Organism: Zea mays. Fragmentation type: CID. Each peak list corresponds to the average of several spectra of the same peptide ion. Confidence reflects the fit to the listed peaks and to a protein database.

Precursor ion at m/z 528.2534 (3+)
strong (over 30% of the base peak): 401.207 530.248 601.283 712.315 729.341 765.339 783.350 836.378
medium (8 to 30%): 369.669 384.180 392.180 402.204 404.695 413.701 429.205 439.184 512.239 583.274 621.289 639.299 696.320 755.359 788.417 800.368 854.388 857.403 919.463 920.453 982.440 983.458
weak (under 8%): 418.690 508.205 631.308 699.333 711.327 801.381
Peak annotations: [(384.18, "y3-NH3"), (392.18, "b8 2+"), (401.21, "y3"), (402.20, "y3 isotope"), (418.69, "b9-H2O 2+"), (439.18, "b4"), (508.21, "b5-H2O"), (512.24, "y4-H2O"), (530.25, "y4"), (583.27, "y5-H2O"), (601.28, "y5"), (621.29, "b6-H2O"), (639.30, "b6"), (696.32, "b7"), (711.33, "y6-H2O"), (712.32, "y6-NH3"), (729.34, "y6"), (755.36, "a8"), (765.34, "b8-H2O"), (783.35, "b8"), (800.37, "y7"), (801.38, "y7 isotope"), (836.38, "b9-H2O"), (854.39, "b9"), (982.44, "b10")]
Proposed peptide: SVHDSLGSAQAEPER
Reliability: high, 99%
Chemical formula: C64H103N21O26
Monoisotopic mass: 1581.7383 Da
Order taken from the database: S1-D4, S5-L6, P13-R15